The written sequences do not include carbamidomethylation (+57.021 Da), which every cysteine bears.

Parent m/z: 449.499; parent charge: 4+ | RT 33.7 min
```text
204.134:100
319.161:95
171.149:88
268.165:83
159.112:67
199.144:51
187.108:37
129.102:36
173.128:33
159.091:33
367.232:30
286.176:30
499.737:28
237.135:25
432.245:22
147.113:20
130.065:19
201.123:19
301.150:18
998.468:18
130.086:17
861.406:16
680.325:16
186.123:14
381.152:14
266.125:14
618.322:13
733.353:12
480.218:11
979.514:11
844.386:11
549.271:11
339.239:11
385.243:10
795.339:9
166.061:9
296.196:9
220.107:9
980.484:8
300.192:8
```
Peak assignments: 147.11 is y1, 204.13 is y2, 319.16 is y3, 432.25 is y4, 618.32 is y5, 733.35 is y6, 861.41 is y7, 998.47 is y8, 499.74 is y8^2, 549.27 is y9^2, 199.14 is b2, 286.18 is b3, 385.24 is b4, 129.10 is y1-H2O, 130.09 is y1-NH3, 186.12 is y2-H2O, 187.11 is y2-NH3, 301.15 is y5-NH3^2, 844.39 is y7-NH3, 268.17 is b3-H2O, 367.23 is b4-H2O, 171.15 is a2, 173.13 is internal TV-CO, 201.12 is internal TV, 237.14 is internal VH, 266.13 is internal HQ, 300.19 is internal SVL, 381.15 is internal HQD, 480.22 is internal VHQD, 159.09 is imm(W)
Likeliest peptide: VVSVLTVVHQDWLN(+0.98)GK
Certainty: 99%
Chemical formula: C82H131N21O24
Explained intensity: 85%
Cleavages seen: 12 of 15
From protein: Immunoglobulin heavy constant gamma 2 (IGHG2, P01859)
Precursor neutral mass: 1793.967 Da
Residues the ladder does not order: L5-V7

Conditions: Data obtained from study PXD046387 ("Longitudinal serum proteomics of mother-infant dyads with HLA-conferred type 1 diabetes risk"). This sample is of Homo sapiens origin. Experimental condition: material: cord blood serum; clinical group: HLA-conferred type 1 diabetes risk; time: birth. Digestion of the proteins employed trypsin. How were the spectra acquired? On Q Exactive HF, using HCD.